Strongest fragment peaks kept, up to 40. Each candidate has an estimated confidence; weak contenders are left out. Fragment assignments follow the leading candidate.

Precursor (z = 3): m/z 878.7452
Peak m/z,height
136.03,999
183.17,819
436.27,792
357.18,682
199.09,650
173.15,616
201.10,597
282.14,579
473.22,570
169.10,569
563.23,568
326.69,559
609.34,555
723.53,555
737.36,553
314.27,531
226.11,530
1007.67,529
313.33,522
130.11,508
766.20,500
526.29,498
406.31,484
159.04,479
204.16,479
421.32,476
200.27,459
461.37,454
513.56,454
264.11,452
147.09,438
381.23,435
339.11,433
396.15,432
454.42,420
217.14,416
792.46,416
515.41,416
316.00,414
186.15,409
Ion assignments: none made
Peptide matches: no confident match
Precursor neutral mass: 2633.214 Da

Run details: The sample was prepared from Mus musculus. Acquisition instrument: Orbitrap Fusion Lumos. Fragment m/z values are accurate only to about 0.5.